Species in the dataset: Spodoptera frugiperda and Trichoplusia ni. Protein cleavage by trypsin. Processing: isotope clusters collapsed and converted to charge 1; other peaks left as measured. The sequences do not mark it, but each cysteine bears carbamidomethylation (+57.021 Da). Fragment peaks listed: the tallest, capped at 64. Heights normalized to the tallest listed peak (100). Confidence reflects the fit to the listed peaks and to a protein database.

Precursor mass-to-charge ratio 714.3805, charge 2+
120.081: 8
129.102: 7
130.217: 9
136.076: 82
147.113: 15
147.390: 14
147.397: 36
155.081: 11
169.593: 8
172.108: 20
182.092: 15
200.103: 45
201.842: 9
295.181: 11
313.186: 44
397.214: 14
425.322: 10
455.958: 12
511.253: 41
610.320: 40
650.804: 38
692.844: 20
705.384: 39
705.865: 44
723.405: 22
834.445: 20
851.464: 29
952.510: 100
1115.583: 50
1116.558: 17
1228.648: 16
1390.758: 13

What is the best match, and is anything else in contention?
QALYTQLVNSYK
Certainty: confident
Also possible: n/a

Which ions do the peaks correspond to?
- y8, 952.510
- imm Y, 136.076
- y9, 1115.583
- b2, 200.103
- precursor-NH3²⁺, 705.865
- b3, 313.186
- y4, 511.253
- y5, 610.320
- precursor-H2O²⁺, 705.384
- y7, 851.464
- y6, 723.405
- a2, 172.108
- y7-NH3, 834.445
- y10, 1228.648
- b2-H2O, 182.092
- y1, 147.113
- y3, 397.214
- b3-H2O, 295.181
- y1-H2O, 129.102

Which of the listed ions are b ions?
b2 and b3.

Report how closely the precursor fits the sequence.
Against the calculated m/z of 714.3801, the error is +0.6 ppm.

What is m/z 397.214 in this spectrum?
m/z 397.214 is y3: the last 3 residues (SYK), charge 1+.

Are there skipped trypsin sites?
None present.